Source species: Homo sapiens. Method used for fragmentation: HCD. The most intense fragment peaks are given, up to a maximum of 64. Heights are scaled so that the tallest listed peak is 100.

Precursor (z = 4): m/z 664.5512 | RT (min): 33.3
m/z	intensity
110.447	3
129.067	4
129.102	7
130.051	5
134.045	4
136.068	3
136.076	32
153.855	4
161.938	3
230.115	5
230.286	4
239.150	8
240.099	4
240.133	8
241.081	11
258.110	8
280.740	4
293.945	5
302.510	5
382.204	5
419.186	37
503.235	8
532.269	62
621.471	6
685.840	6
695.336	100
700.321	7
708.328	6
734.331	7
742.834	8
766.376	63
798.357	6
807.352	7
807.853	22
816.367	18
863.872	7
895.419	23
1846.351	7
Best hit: QKTQEEGEERAESEQEAYLRED via the M+1 peak (highly likely, 90%)
Molecular formula: C107H168N32O47
Monoisotopic mass: 2653.1740 Da
Intensity explained: 81%
Measured neutral mass: 2654.176 Da (M+1 peak)
Fragment assignments: 134.05 -> y1+ +D, 419.19 -> y3+ +RE, 532.27 -> y4+ +L, 695.34 -> y5+ +Y, 766.38 -> y6+ +A, 895.42 -> y7+ +E, 798.36 -> y13++, 708.33 -> b12++, 816.37 -> b14++ +SE, 503.24 -> y8-H2O++, 239.15 -> b2-H2O+, 240.13 -> b2-NH3+, 742.83 -> b13-H2O++, 807.35 -> b14-H2O++, 807.85 -> b14-NH3++, 230.12 -> int. TQ, 240.10 -> int. QE-H2O, 258.11 -> int. QE, 136.08 -> immonium Y